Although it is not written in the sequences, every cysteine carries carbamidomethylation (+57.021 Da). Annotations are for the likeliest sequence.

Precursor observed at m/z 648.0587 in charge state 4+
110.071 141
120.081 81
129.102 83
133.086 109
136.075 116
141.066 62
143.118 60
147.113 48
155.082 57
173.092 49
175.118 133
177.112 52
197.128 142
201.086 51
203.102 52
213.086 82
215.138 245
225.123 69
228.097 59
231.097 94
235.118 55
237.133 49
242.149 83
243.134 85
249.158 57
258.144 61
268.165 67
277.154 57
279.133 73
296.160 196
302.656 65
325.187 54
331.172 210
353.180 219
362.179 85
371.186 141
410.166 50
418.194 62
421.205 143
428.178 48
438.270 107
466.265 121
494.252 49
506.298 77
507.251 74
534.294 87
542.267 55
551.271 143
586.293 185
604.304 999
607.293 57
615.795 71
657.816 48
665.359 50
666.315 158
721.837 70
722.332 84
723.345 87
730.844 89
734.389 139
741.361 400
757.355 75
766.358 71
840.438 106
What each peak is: 175.118 = y1; 507.251 = y5; 604.304 = y6; 302.656 = y6++; 741.361 = y7; 840.438 = y8; 494.252 = y9++; 551.271 = y10++; 615.795 = y11++; 666.315 = y12++; 730.844 = y13++; 766.358 = y14++; 243.134 = b2; 331.172 = y3-H2O; 586.293 = y6-H2O; 723.345 = y7-H2O; 362.179 = y7-H2O++; 542.267 = y10-H2O++; 721.837 = y13-H2O++; 722.332 = y13-NH3++; 757.355 = y14-H2O++; 225.123 = b2-H2O; 296.160 = b3-H2O; 353.180 = b4-H2O; 466.265 = b5-H2O; 665.359 = b7-H2O; 215.138 = a2; 173.092 = internal-EA-CO; 201.086 = internal-EA; 203.102 = internal-TE-CO; 213.086 = internal-TE-H2O; 231.097 = internal-TE; 235.118 = internal-HP; 237.133 = internal-VH; 242.149 = internal-LQ; 110.071 = immonium H; 120.081 = immonium F
Shortlist:
* ELAGLQASGTEAETENFVHPTGSSR as its M+1 isotope | probable
Modified residues: none
Molecular formula: C108H170N32O42
Monoisotopic mass: 2587.2150 Da
Protein's organism: Homo sapiens
Precursor neutral mass: 2588.206 Da (M+1 peak)
Residues whose order the peaks leave open: E1-L2, A3-E11, T21-S24

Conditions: The analysed material came from Homo sapiens. Enzymatic digestion was performed using trypsin. MS2 fragmentation method: HCD.